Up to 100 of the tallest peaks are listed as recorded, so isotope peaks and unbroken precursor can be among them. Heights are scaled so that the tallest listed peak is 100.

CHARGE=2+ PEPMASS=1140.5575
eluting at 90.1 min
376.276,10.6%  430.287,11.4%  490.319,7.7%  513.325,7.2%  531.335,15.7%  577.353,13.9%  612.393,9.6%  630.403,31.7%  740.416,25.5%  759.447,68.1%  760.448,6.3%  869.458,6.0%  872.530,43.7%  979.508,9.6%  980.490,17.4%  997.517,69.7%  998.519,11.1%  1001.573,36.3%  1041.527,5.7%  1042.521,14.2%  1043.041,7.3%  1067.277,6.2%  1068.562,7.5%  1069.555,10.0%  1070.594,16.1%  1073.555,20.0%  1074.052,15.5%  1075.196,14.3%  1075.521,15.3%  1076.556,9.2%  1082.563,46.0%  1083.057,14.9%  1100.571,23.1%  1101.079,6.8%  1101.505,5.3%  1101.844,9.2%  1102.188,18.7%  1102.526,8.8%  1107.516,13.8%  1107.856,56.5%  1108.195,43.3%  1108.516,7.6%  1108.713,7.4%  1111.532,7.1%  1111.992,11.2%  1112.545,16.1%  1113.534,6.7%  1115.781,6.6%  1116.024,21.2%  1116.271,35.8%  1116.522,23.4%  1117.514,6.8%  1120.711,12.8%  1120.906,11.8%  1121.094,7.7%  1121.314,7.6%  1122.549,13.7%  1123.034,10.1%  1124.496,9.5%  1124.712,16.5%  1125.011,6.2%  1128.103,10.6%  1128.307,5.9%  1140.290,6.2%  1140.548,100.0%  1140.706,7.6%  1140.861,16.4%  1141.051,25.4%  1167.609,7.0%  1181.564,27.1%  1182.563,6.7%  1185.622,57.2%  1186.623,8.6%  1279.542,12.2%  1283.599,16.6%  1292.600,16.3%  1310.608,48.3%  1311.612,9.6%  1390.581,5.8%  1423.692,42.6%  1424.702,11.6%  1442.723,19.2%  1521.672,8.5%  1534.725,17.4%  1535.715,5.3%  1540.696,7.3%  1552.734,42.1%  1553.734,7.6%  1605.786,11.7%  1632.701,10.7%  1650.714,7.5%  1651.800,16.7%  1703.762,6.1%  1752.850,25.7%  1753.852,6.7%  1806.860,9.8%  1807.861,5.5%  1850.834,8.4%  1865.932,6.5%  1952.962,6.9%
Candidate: [TMT6plex]-SITVEIES[Phospho]DQEYSNK[TMT6plex] - very strong, 99%
Elemental formula: C89[13C]8H157N20[15N]2O38P
Mass error: +1.3 ppm
Explained intensity: 52%
Bond coverage: 13 of 14
Neutral mass: 2279.100 Da
Marked peaks: 376.276: y1; 490.319: y2; 577.353: y3; 740.416: y4; 869.458: y5; 997.517: y6; 1112.545: y7; 1279.542: y8; 1521.672: y10; 1650.714: y11; 1850.834: y13; 430.287: b2; 531.335: b3; 630.403: b4; 759.447: b5; 872.530: b6; 1001.573: b7; 1283.599: b9; 1540.696: b11; 1703.762: b12; 979.508: y6-H2O; 980.490: y6-NH3; 1181.564: y8-H3PO4; 1310.608: y9-H3PO4; 1390.581: y9-H2O; 1423.692: y10-H3PO4; 1552.734: y11-H3PO4; 1632.701: y11-H2O; 1651.800: y12-H3PO4; 1752.850: y13-H3PO4; 1865.932: y14-H3PO4; 513.325: b3-H2O; 612.393: b4-H2O; 1070.594: b8-H3PO4; 1185.622: b9-H3PO4; 1442.723: b11-H3PO4; 1605.786: b12-H3PO4; 1806.860: b14-H3PO4; 760.448: b5 iso1; 998.519: y6 iso1; 1182.563: y8-H3PO4 iso1; 1186.623: b9-H3PO4 iso1; 1311.612: y9-H3PO4 iso1; 1424.702: y10-H3PO4 iso1; 1553.734: y11-H3PO4 iso1; 1753.852: y13-H3PO4 iso1; 1807.861: b14-H3PO4 iso1

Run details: Biological source: Plasmodium falciparum 3D7. Experimental condition: strain: 3D7 DiCre PP7-HA:loxP; material: schizonts (saponin-lysed parasite pellet); medium: RPMI 1640 with Albumax II in human erythrocytes; extract: SMOAC phosphopeptide enrichment, basic reversed-phase fractionation; tmt channels: vehicle (DMSO) vs rapamycin-induced PP7 disruption, 5 each; fraction: fraction 4. Protease for the digest: trypsin. Acquisition: CID on Orbitrap Eclipse.